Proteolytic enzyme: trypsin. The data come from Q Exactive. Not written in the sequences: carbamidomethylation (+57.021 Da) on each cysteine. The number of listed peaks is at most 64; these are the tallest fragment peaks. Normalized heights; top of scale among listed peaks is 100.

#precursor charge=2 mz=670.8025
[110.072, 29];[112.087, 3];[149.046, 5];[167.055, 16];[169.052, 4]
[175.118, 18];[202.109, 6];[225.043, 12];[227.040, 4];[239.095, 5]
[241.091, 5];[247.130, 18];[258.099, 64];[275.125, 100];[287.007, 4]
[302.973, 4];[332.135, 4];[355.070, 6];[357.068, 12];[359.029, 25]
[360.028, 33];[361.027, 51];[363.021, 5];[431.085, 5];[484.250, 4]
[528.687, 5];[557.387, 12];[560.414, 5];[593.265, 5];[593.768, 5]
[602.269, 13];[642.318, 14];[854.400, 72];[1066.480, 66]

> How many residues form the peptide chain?
It contains 12 residues.

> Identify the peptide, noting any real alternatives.
1. HHPDPDASPPDR (prob. 99%)

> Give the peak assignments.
[(110.07, "imm. H"), (112.09, "imm. R-NH3"), (175.12, "y1"), (247.13, "a2"), (275.13, "b2"), (484.25, "y4"), (593.27, "y11-H2O++"), (593.77, "y11-NH3++"), (602.27, "y11++"), (642.32, "y6"), (854.40, "y8"), (1066.48, "y10")]

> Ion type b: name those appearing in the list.
b2.